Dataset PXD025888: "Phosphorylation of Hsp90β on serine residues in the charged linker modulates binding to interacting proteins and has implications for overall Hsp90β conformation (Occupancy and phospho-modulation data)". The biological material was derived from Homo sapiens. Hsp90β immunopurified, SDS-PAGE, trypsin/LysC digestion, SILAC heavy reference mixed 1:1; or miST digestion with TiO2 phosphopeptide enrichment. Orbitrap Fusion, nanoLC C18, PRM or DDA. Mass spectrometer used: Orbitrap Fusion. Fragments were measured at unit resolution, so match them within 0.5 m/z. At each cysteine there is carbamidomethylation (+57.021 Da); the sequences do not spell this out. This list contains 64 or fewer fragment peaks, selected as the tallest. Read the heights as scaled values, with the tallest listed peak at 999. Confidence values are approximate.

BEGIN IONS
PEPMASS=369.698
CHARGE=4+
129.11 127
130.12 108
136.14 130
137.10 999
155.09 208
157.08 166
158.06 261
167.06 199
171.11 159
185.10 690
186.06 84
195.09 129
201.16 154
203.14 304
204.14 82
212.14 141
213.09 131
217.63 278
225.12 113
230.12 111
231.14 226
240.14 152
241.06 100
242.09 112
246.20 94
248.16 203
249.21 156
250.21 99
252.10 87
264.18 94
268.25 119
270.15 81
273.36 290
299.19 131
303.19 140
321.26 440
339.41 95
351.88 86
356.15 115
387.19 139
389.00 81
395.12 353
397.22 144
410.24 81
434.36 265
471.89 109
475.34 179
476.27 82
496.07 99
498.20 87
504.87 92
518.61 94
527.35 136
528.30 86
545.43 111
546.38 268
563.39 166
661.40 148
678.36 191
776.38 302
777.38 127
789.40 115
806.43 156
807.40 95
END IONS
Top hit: QEFEK[+8.0142]QDELK[+8.0142]R[+10.0083], confident
Mods: a heavy SILAC label on K5, a heavy SILAC label on K10 and a heavy SILAC label on R11; Theoretical neutral mass: 1474.7626 Da; Share of listed intensity explained: 29%; Bonds covered: 8 of 10
Peak annotations:
* 185.10 = y1
* 321.26 = y2
* 434.36 = y3
* 563.39 = y4
* 678.36 = y5
* 806.43 = y6
* 471.89 = y7++
* 203.14 = b3++
* 303.19 = y2-H2O
* 546.38 = y4-NH3
* 240.14 = b2-H2O
* 387.19 = b3-H2O
* 230.12 = a2
* 807.40 = y6 isotope